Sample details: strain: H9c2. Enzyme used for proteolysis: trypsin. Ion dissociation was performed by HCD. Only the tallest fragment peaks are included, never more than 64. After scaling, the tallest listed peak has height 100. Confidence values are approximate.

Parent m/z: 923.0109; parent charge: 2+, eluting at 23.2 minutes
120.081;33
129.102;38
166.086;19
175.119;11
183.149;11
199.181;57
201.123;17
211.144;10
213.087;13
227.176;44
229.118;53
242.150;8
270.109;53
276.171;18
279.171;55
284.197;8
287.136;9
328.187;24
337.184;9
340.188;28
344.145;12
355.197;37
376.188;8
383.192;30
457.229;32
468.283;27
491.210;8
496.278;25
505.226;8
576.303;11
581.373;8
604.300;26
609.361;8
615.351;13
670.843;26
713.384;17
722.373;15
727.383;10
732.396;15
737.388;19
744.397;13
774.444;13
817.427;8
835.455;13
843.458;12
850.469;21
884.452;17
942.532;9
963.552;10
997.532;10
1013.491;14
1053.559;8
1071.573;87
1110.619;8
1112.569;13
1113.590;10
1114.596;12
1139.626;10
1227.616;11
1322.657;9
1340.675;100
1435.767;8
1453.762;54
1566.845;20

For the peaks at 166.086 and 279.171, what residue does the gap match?
The gap comes to 113.085. The residue that fits is leucine or isoleucine (L/I), residue mass 113.084.

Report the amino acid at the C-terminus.
Phenylalanine (F)

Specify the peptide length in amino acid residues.
Length: 16 residues.

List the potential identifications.
1) LDVEFKPLEPDGILLF | near certain

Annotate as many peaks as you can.
- F immonium, 120.081
- y1, 166.086
- internal PL-CO, 183.149
- internal IL-CO, 199.181
- a2, 201.123
- internal PL, 211.144
- internal PD, 213.087
- internal IL, 227.176
- b2, 229.118
- internal PDG, 270.109
- internal FK, 276.171
- y2, 279.171
- internal GIL, 284.197
- b3, 328.187
- internal PLE, 340.188
- internal DVE, 344.145
- internal VEF, 376.188
- internal PDGI, 383.192
- b4, 457.229
- internal KPLE, 468.283
- internal PDGIL, 496.278
- b10-NH3++, 576.303
- b5, 604.300
- internal PDGILL, 609.361
- b12++, 670.843
- b13++, 727.383
- b6, 732.396
- y7, 774.444
- b8, 942.532
- b9-H2O, 1053.559
- b9, 1071.573
- b12-H2O, 1322.657
- b12, 1340.675
- b13, 1453.762
- b14, 1566.845

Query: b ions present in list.
b2, b3, b4, b5, b6, b8, b9, b12, b13 and b14.

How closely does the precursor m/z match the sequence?
The theoretical m/z is 923.0059, which gives an error of +5.5 ppm.